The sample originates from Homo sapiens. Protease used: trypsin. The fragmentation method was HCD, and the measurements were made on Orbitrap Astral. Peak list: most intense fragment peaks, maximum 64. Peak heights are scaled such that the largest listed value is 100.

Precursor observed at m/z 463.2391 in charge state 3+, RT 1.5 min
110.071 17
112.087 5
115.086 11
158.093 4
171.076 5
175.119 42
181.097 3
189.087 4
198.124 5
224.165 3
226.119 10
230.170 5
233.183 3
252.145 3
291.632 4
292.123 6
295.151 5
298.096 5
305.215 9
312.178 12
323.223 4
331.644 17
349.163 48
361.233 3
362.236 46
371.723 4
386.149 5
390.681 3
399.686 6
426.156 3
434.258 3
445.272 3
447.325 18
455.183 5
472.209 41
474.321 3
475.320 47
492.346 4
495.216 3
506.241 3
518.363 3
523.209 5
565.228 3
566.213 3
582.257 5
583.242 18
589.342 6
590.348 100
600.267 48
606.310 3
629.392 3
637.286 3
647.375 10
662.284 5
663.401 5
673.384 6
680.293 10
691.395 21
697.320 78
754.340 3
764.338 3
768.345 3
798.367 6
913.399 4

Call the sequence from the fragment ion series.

For precursor m/z 463.2391 and charge 3+: neutral mass 1386.695 Da.

y ladder as read from the C-terminus, with water plus a proton (19.018) as the base:
y1 175.119: +156.101 = R
y2 312.178: +137.059 = H
y3 472.209: +160.031 = C(+57.02)
y4 600.267: +128.058 = Q
y5 697.320: +97.053 = P
y6 798.367: +101.047 = T
y7 913.399: +115.032 = D
From the last y ion to the intact peptide (MH+): 474.30 = a gap that fits A + V, or G + L/I, after taking off the terminal +304.21 (order open)

For the b series, read from the N-terminus and start from a proton (1.007):
b1 362.236: +361.229 = G with the terminal +304.21
b2 475.320: +113.084 = L/I
b3 590.348: +115.028 = D
b4 691.395: +101.047 = T

Peptide matched to the spectrum: (+304.21)-GIDTPQC(+57.02)HR, computed mass 1386.700 Da. These steps cannot tell L from I.

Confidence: very high
Peak identities: immonium H (110.071), immonium R-NH3 (112.087), y1-NH3+ (158.093), y1+ (175.119), int. PQ-CO (198.124), int. PQ (226.119), y4-NH3++ (292.123), y2-NH3+ (295.151), int. C(+57.02)H (298.096), cleaved tag (305.215), y2+ (312.178), y5++ (349.163), b1+ (362.236), int. PQC(+57.02) (386.149), y6-H2O++ (390.681), y6++ (399.686), int. QC(+57.02)H (426.156), a2+ (447.325), y3-NH3+ (455.183), y3+ (472.209), b2+ (475.320), int. PQC(+57.02)H (523.209), y4-H2O+ (582.257), y4-NH3+ (583.242), b3+ (590.348), y4+ (600.267), a4+ (663.401), b4-H2O+ (673.384), y5-NH3+ (680.293), b4+ (691.395), y5+ (697.320), y6+ (798.367), y7+ (913.399)